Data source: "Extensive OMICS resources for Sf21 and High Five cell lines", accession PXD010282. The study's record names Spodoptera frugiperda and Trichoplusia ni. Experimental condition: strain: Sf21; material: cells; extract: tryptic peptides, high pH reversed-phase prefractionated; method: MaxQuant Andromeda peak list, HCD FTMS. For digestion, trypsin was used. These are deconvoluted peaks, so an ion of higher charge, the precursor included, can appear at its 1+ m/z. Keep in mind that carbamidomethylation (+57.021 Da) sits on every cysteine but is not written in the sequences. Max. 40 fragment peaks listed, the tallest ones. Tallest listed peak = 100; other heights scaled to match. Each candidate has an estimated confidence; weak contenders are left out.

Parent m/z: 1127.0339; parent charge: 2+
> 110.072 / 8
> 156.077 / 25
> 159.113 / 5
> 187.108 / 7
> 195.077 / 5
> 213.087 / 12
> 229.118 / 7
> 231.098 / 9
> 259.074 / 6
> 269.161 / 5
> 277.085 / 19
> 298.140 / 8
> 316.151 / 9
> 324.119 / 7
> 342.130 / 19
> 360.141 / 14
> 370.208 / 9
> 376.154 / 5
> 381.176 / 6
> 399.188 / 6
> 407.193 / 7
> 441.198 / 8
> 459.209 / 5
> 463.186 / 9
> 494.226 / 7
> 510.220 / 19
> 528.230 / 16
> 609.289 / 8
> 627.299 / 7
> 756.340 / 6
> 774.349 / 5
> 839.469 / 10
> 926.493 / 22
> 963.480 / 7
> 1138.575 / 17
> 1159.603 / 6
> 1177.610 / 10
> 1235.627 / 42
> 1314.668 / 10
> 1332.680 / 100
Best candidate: ETEVSVEM(ox)PPPDSPTGTITLH [near certain]
PTMs: oxidation on M8
Chemical formula: C96H153N23O37S
Monoisotopic mass: 2252.0518 Da
Error: +0.6 ppm
Cleavages seen: 12 of 20
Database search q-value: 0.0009
Measured neutral mass: 2252.053 Da
Peptide ends: one end was not made by the enzyme
Explained peaks: 156.077: y1 | 269.161: y2 | 370.208: y3 | 839.469: y8 | 926.493: y9 | 1138.575: y11 | 1235.627: y12 | 1332.680: y13 | 231.098: b2 | 360.141: b3 | 459.209: b4 | 774.349: b7 | 1314.668: y13-18 | 213.087: b2-18 | 342.130: b3-18 | 441.198: b4-18 | 528.230: b5-18 | 627.299: b6-18 | 756.340: b7-18 | 159.113: int VS-28 | 187.108: int VS | 229.118: int EV | 259.074: int EM(ox)-18 | 277.085: int EM(ox) | 298.140: int EVS-18 | 316.151: int EVS | 376.154: int VEM(ox) | 407.193: int PPPD | 463.186: int SVEM(ox) | 494.226: int PPPDS | 110.072: immonium H